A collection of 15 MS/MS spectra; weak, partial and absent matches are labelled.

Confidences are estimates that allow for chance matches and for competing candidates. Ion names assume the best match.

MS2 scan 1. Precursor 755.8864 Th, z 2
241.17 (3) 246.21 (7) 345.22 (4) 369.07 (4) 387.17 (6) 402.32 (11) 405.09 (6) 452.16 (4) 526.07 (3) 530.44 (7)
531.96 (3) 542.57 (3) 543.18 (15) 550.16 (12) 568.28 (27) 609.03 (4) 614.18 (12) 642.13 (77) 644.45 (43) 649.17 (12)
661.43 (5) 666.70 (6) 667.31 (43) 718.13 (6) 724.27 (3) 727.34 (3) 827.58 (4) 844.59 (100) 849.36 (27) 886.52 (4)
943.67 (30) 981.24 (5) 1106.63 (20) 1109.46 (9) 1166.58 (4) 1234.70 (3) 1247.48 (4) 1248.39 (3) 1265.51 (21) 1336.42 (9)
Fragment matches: 246.21 y2, 345.22 y3, 402.32 y4, 530.44 y5, 644.45 y6, 844.59 y8, 943.67 y9, 1106.63 y10, 1234.70 y11, 661.43 y12++, 405.09 b3, 568.28 b4, 667.31 b5, 1109.46 b9, 1166.58 b10, 1265.51 b11, 1336.42 b12, 827.58 y8-NH3, 609.03 y11-H2O++, 387.17 b3-H2O, 550.16 b4-H2O, 649.17 b5-H2O, 849.36 b7-H2O, 1247.48 b11-H2O, 1248.39 b11-H2O iso1
Candidates:
#1 (+42.01)-FSQYVSINQGVAR (prob. 85%)
Explained intensity: 74%
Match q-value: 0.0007

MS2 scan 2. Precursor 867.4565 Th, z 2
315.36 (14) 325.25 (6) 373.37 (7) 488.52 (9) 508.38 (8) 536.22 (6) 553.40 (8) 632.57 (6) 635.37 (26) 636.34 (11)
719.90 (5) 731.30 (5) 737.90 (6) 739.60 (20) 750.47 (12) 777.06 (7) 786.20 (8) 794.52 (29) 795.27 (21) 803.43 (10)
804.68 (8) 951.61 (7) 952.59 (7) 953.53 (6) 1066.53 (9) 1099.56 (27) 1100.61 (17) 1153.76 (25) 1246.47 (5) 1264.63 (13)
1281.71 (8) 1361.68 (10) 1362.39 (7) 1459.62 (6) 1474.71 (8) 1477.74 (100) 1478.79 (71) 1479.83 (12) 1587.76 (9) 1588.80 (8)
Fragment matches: 373.37 y3, 488.52 y4, 635.37 y5, 750.47 y6, 952.59 y8, 1066.53 y9, 1153.76 y10, 1281.71 y11, 1477.74 y13, 739.60 y13++, 803.43 y14++, 1099.56 b10, 1361.68 b12, 1474.71 b13, 737.90 b13++, 1587.76 b14, 1264.63 y11-NH3, 632.57 y11-H2O++, 1459.62 y13-H2O, 553.40 a5, 794.52 b14++ or y14-H2O++, 636.34 y5 iso1, 1100.61 b10 iso1, 1478.79 y13 iso1
Candidates:
#1 KQPVQSNTTN(+0.98)FDILK (prob. 95%)
Explained intensity: 77%
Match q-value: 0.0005

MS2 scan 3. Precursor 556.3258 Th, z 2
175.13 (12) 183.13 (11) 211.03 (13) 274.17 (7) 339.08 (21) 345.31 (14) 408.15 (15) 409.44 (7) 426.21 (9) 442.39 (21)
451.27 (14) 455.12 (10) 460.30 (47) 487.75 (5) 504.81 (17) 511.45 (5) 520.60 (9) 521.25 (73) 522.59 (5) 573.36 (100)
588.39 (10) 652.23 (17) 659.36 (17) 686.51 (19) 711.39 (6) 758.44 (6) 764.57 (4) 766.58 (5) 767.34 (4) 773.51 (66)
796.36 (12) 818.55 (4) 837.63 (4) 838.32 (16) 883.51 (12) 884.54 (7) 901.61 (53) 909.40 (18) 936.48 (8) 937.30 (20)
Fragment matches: 175.13 y1, 274.17 y2, 345.31 y3, 460.30 y4, 573.36 y5, 686.51 y6, 773.51 y7, 901.61 y8, 451.27 y8++, 211.03 b2, 339.08 b3, 426.21 b4, 652.23 b6, 838.32 b8, 883.51 y8-H2O, 408.15 b4-H2O, 409.44 b4-NH3, 521.25 b5-H2O, 183.13 a2, 511.45 a5, 442.39 y8-H2O++ or y4-H2O
Candidates:
#1 (+26.02)-ALQSILDAVR (prob. 80%)

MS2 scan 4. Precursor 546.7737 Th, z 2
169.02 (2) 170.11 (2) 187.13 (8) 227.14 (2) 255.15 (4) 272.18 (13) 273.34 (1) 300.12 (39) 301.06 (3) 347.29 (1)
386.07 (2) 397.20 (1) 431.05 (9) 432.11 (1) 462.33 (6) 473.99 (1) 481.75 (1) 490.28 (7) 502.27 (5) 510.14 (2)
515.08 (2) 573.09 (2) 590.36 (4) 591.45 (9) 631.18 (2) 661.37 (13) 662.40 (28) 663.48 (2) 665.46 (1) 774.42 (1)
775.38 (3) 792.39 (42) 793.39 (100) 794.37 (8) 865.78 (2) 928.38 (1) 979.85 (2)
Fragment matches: 462.33 y4, 591.45 y5, 662.40 y6, 793.39 y7, 490.28 y8++, 300.12 b2, 431.05 b3, 502.27 b4, 631.18 b5, 775.38 y7-H2O, 272.18 a2, 432.11 b3 iso1, 663.48 y6 iso1, 794.37 y7 iso1
Candidates:
#1 LWMAEN(+0.98)TVK (prob. 98%)
Explained intensity: 70%
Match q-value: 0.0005

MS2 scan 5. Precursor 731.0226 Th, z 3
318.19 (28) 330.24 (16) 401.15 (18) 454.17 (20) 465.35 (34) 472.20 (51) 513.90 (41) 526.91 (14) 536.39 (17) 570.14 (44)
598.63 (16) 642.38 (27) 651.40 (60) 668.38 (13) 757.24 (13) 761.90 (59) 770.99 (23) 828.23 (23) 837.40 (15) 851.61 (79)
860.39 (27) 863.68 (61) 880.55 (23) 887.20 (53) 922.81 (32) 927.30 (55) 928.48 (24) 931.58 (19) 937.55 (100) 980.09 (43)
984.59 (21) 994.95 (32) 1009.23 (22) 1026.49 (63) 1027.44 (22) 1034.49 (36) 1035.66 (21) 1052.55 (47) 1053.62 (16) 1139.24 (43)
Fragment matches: 318.19 y3, 465.35 y4, 536.39 y5, 651.40 y6, 880.55 y9, 1052.55 y11, 526.91 y11++, 860.39 y18++, 931.58 y20++, 330.24 b3, 401.15 b4, 472.20 b5, 642.38 b7, 757.24 b8, 927.30 b10, 1026.49 b11, 513.90 b11++, 570.14 b12++, 598.63 b13++, 770.99 b17++, 863.68 b19++, 937.55 b20++, 994.95 b21++, 454.17 b5-H2O, 761.90 b17-H2O++, 828.23 b9 or b18++, 928.48 b10 iso1, 1027.44 b11 iso1, 1053.62 y11 iso1
Candidates:
#1 (+42.01)-TADAAGLDAVVLGDGTADAFNGK (prob. 90%)
Explained intensity: 72%
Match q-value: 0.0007

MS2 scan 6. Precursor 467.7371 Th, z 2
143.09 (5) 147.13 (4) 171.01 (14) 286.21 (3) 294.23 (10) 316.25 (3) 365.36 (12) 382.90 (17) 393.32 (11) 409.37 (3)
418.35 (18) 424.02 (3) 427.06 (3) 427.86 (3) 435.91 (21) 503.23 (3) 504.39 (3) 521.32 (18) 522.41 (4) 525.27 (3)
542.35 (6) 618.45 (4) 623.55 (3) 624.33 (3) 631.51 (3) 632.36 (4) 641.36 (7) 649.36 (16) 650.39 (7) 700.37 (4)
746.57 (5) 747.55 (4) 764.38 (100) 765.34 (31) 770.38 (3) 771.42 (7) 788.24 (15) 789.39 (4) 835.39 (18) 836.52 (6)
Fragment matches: 147.13 y1, 294.23 y2, 393.32 y3, 521.32 y4, 649.36 y5, 764.38 y6, 382.90 y6++, 835.39 y7, 418.35 y7++, 171.01 b2, 286.21 b3, 542.35 b5, 641.36 b6, 788.24 b7, 632.36 y5-NH3, 525.27 b5-NH3, 624.33 b6-NH3, 770.38 b7-H2O, 771.42 b7-NH3, 143.09 a2, 522.41 y4 iso1, 650.39 y5 iso1, 765.34 y6 iso1, 789.39 b7 iso1, 836.52 y7 iso1
Candidates:
#1 VAN(+0.98)QQVM(+15.99)K (prob. 95%)
Explained intensity: 82%
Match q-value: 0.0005

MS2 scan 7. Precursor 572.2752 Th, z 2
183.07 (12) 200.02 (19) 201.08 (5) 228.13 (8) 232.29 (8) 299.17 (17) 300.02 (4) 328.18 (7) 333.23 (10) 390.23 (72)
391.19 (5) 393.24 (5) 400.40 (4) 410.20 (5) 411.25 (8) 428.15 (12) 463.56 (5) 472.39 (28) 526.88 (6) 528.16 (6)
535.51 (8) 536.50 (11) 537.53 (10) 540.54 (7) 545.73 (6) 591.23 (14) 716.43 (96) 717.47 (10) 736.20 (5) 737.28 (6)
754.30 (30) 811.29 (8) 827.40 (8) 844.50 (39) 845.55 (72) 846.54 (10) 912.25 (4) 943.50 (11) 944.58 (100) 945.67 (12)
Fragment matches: 232.29 y2, 333.23 y3, 390.23 y4, 716.43 y6, 845.55 y7, 944.58 y8, 200.02 b2, 299.17 b3, 428.15 b4, 591.23 b5, 754.30 b6, 811.29 b7, 912.25 b8, 827.40 y7-H2O, 183.07 b2-NH3, 410.20 b4-H2O, 411.25 b4-NH3, 736.20 b6-H2O, 737.28 b6-NH3, 400.40 a4, 391.19 y4 iso1, 717.47 y6 iso1, 846.54 y7 iso1, 945.67 y8 iso1
Candidates:
#1 AQVQ(+0.98)YYGTGR (prob. 95%)
Explained intensity: 77%
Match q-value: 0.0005

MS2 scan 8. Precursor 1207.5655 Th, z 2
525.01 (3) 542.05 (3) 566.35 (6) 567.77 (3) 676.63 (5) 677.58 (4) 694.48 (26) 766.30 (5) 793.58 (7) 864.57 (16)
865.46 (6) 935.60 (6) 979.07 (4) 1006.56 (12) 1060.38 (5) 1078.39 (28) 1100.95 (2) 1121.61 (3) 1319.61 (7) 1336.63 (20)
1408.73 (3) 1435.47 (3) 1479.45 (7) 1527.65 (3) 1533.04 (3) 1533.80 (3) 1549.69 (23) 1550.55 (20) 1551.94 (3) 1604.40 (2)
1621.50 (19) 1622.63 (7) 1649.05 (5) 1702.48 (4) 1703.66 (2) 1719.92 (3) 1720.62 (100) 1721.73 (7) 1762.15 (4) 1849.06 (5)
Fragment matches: 566.35 y4, 694.48 y5, 793.58 y6, 864.57 y7, 935.60 y8, 1006.56 y9, 1121.61 y10, 1336.63 y12, 1549.69 y14, 766.30 b6, 1078.39 b9, 1408.73 b12, 1621.50 b15, 1720.62 b16, 1849.06 b17, 1319.61 y12-NH3, 1060.38 b9-H2O, 1550.55 y14 iso1, 1622.63 b15 iso1, 1721.73 b16 iso1
Candidates:
#1 (+42.01)-DGFYQIVNVQSDAAAVQEFDR (prob. 85%)
Explained intensity: 82%
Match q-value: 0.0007

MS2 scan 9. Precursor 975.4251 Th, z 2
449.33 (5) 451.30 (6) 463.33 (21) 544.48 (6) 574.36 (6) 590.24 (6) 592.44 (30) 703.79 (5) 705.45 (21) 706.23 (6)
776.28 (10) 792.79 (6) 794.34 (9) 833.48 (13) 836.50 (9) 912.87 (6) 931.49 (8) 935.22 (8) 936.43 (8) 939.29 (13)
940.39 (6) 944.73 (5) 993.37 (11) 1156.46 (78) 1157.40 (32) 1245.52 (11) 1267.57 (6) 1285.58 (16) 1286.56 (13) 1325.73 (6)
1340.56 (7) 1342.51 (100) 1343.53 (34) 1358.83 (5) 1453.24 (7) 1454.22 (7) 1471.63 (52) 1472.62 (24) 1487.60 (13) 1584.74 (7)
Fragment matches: 463.33 y5, 592.44 y6, 705.45 y7, 833.48 y8, 993.37 y9, 1156.46 y10, 1285.58 y11, 1342.51 y12, 1471.63 y13, 1584.74 y14, 792.79 y14++, 836.50 y15++, 794.34 b7, 1245.52 b10, 1487.60 b12, 574.36 y6-H2O, 1267.57 y11-H2O, 1325.73 y12-NH3, 590.24 b5-H2O, 776.28 b7-H2O, 939.29 b8-H2O, 1340.56 b11-H2O, 451.30 a4, 1157.40 y10 iso1, 1286.56 y11 iso1, 1343.53 y12 iso1, 1472.62 y13 iso1
Candidates:
#1 YN(+0.98)SIEGEYC(+57.02)QIETASGK (prob. 95%)
Explained intensity: 87%
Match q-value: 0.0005

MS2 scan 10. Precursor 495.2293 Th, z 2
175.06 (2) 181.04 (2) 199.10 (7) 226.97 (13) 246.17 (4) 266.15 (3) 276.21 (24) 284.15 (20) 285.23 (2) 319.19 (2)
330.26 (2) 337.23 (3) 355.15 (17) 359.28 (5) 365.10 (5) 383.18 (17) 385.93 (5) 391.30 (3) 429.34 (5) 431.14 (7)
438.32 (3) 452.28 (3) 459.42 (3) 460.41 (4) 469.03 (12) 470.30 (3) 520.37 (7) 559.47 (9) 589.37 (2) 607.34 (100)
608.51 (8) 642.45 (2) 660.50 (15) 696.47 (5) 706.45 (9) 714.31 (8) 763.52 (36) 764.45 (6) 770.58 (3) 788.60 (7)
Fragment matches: 175.06 y1, 276.21 y2, 391.30 y3, 520.37 y4, 607.34 y5, 706.45 y6, 763.52 y7, 226.97 b2, 284.15 b3, 383.18 b4, 470.30 b5, 714.31 b7, 589.37 y5-H2O, 266.15 b3-H2O, 365.10 b4-H2O, 452.28 b5-H2O, 696.47 b7-H2O, 199.10 a2, 355.15 a4, 608.51 y5 iso1, 764.45 y7 iso1
Candidates:
#1 (+26.02)-EAGVSEDTR (prob. 85%)
Explained intensity: 76%
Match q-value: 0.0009

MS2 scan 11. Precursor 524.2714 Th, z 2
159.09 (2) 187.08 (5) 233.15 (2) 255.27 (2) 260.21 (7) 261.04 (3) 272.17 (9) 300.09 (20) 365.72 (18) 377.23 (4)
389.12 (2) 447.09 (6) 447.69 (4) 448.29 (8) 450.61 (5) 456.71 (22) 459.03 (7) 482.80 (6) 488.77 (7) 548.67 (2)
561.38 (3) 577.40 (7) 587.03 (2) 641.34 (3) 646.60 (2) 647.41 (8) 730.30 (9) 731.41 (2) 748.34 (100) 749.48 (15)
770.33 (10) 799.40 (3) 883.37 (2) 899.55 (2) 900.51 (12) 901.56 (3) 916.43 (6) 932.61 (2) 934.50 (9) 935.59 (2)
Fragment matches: 260.21 y2, 389.12 y3, 647.41 y5, 748.34 y6, 934.50 y7, 300.09 b2, 730.30 y6-H2O, 365.72 y6-H2O++, 916.43 y7-H2O, 641.34 b5-H2O, 770.33 b6-H2O, 883.37 b7-H2O, 272.17 a2, 159.09 immonium W, 749.48 y6 iso1, 935.59 y7 iso1
Candidates:
#1 IWTEEQ(+0.98)IK (prob. 98%)
Explained intensity: 64%
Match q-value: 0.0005

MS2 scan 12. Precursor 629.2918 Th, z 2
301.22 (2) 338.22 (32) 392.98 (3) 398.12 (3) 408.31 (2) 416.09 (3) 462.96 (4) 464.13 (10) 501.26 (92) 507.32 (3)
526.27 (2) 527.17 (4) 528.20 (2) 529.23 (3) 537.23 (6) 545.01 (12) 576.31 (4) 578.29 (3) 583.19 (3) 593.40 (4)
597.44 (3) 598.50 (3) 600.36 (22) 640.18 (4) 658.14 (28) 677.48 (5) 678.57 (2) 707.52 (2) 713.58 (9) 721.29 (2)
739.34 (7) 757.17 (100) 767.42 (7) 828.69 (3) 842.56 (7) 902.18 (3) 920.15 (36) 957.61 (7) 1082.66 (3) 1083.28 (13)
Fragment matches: 338.22 y2, 501.26 y3, 600.36 y4, 713.58 y5, 842.56 y6, 957.61 y7, 301.22 b3, 416.09 b4, 545.01 b5, 658.14 b6, 757.17 b7, 920.15 b8, 1083.28 b9, 398.12 b4-H2O, 527.17 b5-H2O, 640.18 b6-H2O, 739.34 b7-H2O
Candidates:
#1 (+27.99)-GNTDELVYYR (prob. 90%)
Explained intensity: 82%
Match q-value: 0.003

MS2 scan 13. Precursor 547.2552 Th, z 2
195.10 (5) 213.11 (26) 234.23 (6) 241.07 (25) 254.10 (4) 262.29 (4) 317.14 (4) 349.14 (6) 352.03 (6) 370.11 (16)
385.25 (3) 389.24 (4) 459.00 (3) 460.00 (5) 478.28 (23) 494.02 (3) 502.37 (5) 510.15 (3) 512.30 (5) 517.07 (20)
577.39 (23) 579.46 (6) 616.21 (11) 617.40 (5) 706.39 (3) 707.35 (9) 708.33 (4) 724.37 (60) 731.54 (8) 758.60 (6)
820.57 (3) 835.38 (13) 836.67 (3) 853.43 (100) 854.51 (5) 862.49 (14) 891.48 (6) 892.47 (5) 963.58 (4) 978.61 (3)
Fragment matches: 234.23 y2, 349.14 y3, 478.28 y4, 577.39 y5, 724.37 y6, 853.43 y7, 241.07 b2, 370.11 b3, 517.07 b4, 616.21 b5, 706.39 y6-H2O, 707.35 y6-NH3, 835.38 y7-H2O, 352.03 b3-H2O, 213.11 a2, 617.40 b5 iso1, 708.33 y6-NH3 iso1, 854.51 y7 iso1
Candidates:
#1 (+26.02)-DVEFVEDSK (prob. 85%)
Explained intensity: 77%
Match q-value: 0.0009

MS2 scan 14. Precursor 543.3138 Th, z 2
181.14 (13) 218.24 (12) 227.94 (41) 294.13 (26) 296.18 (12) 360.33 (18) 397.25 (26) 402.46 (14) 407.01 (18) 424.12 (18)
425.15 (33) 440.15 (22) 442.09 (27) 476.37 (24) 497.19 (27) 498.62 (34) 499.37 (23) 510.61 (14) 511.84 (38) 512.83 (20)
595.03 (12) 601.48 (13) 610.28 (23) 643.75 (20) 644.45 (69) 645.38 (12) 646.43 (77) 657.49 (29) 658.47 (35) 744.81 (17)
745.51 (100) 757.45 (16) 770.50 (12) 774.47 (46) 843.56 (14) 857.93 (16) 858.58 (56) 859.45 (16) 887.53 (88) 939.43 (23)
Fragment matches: 476.37 y4, 646.43 y6, 774.47 y7, 887.53 y8, 440.15 b4, 497.19 b5, 610.28 b6, 939.43 b9, 757.45 y7-NH3, 181.14 b2-H2O, 294.13 b3-H2O
Candidates:
#1 (+26.02)-ATLQGLSELK (prob. 75%)

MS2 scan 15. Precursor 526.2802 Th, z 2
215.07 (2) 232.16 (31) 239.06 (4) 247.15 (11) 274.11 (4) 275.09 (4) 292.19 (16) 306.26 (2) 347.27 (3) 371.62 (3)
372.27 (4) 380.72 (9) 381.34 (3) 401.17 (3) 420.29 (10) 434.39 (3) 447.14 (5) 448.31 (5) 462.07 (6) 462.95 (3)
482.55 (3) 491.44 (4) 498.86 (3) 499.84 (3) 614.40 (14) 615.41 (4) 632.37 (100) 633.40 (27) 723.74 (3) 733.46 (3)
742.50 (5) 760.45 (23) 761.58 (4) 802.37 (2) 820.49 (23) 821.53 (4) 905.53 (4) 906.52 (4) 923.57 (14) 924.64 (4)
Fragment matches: 232.16 y2, 347.27 y3, 434.39 y4, 632.37 y6, 760.45 y7, 380.72 y7++, 923.57 y8, 292.19 b2, 420.29 b3, 820.49 b7, 215.07 y2-NH3, 614.40 y6-H2O, 742.50 y7-H2O, 905.53 y8-H2O, 274.11 b2-H2O, 275.09 b2-NH3, 802.37 b7-H2O, 633.40 y6 iso1, 761.58 y7 iso1, 821.53 b7 iso1, 924.64 y8 iso1
Candidates:
#1 KYKPTSN(+0.98)GR (prob. 99%)
Explained intensity: 80%
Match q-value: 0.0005

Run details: Organism of origin: Bacillus subtilis subsp. subtilis str. 168. The digestion used trypsin. Spectrometer: Q Exactive Plus. Fragments were measured at unit resolution, so match them within 0.5 m/z.